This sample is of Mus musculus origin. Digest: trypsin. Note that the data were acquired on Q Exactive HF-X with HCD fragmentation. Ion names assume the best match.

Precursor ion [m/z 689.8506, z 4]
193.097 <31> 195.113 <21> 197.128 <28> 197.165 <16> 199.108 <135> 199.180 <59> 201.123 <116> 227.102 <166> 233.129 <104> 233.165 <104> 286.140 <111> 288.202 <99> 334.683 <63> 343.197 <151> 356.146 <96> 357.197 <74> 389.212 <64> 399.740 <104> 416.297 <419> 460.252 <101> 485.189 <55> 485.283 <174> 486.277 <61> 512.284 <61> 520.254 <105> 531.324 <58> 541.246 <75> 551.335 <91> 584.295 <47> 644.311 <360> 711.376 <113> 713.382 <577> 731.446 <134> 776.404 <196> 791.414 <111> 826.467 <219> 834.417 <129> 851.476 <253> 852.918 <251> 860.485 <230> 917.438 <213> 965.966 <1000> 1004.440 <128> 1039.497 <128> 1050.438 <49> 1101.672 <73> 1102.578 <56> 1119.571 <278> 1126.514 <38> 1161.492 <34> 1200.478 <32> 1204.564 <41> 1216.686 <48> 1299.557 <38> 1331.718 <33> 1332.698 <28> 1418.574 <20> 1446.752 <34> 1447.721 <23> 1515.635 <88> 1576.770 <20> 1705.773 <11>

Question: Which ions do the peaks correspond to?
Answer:
y3 +LRK	416.297
y4 +D	531.324
y6 +VT	731.446
y7 +E	860.485
y9 +LK	1101.672
y9++	551.335
y10 +D	1216.686
y11 +D	1331.718
y12 +D	1446.752
y14++ +EE	852.918
y15++ +E	917.438
y16++ +P	965.966
y16+++	644.311
b3 +VDK	343.197
b6 +EQL	713.382
b6++	357.197
b7 +L	826.467
y8-NH3++	486.277
internal PE-CO	199.108
internal VT	201.123
internal PE	227.102
internal PEE	356.146
internal PEEE	485.189

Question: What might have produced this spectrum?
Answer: VDKEQLLPEEEDDDLKEVTDLRK
Certainty: almost certain
Next best: n/a

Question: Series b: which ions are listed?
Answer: b3, b6 and b7.

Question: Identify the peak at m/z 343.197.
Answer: That peak, m/z 343.197, is b3: the first 3 residues (VDK), charge 1+.

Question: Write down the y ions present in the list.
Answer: y3, y4, y6, y7, y9, y10, y11, y12, y14, y15 and y16.

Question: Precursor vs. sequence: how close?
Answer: The m/z should be 689.8514 in theory, so the error is -1.1 ppm.